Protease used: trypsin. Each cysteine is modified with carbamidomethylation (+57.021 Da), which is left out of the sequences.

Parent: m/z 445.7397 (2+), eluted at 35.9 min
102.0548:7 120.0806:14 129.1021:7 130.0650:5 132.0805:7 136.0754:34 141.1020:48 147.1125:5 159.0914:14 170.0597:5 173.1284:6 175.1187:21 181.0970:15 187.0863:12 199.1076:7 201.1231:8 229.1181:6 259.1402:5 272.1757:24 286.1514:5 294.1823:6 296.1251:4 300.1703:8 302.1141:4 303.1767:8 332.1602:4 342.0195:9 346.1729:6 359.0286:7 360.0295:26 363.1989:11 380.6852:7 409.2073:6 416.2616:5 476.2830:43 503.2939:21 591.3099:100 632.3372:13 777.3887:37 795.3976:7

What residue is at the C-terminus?
R, that is, arginine.

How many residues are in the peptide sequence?
Length: 7 residues.

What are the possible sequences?
1) LWDLSTR - 99%

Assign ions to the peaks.
imm W: 159.0914
LS-CO internal: 173.1284
y1: 175.1187
LS internal: 201.1231
DL internal: 229.1181
y2-NH3: 259.1402
a2: 272.1757
b2: 300.1703
WD internal: 302.1141
y3-NH3: 346.1729
y3: 363.1989
y6-NH3^2+: 380.6852
y4: 476.2830
y5: 591.3099
y6: 777.3887

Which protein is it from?
Target of rapamycin complex subunit LST8 (LST8, P41318), residues 276 to 282.

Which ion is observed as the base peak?
The m/z 591.3099 peak is y5, meaning the last 5 residues (DLSTR), charge 1+.

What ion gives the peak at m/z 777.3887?
The ion y6 accounts for m/z 777.3887: the last 6 residues (WDLSTR), charge 1+.